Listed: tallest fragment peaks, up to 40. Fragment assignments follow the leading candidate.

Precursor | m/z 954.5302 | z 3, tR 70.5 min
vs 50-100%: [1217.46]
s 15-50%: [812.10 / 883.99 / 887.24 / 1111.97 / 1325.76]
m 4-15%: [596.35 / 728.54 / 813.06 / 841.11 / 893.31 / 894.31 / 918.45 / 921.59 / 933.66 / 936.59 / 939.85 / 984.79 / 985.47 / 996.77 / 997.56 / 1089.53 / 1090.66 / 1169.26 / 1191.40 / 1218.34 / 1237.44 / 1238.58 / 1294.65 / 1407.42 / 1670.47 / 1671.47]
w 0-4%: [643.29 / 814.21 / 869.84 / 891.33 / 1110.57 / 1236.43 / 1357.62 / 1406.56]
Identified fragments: 643.29 y7, 997.56 y10 +QLL, 1191.40 y12 +GH, 596.35 y12(2+), 728.54 y14(2+) +C(+47.98)L, 887.24 y17(2+) +FGI, 936.59 y18(2+) +V, 985.47 y19(2+) +P, 1111.97 y21(2+) +PR, 1217.46 y23(2+) +PN, 812.10 y23(3+), 883.99 y25(3+) +SE, 921.59 y26(3+) +L, 893.31 b8, 1089.53 b10 +PV, 1236.43 b11 +F, 1406.56 b13 +GI, 996.77 b18(2+), 1237.44 b23(2+), 894.31 b8+i, 1090.66 b10+i
Plausible peptides:
- VLSEPNPRPVFGIC(+47.98)LGHQLLALAIGAK (confidence 85%)
Mods: trioxidation on C14 | Molecular formula: C129H213N35O36S | Theoretical neutral mass: 2860.5633 Da | Bond coverage: 14 of 26 | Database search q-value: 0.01 | Source protein: Multifunctional protein CAD (CAD, P27708) | Organism: Homo sapiens | Measured neutral mass: 2860.569 Da | Stretches of unproven order: S3-E4, P5-N6, P7-R8, G12-I13, C14-L15, G16-H17, A21-A23, I24-K27

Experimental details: Taxon: Homo sapiens. The sample: strain: HEK293; material: cells; genotype: overexpression of FLAG-ANKRD55 isoform 001; extract: total protein extract, FLAG immunoprecipitate; method: nanoLC-MS/MS, LTQ Orbitrap XL, DDA CID. Digested with trypsin. Precursor fragmentation: CID. MS2 resolution: low (0.5 m/z tolerance).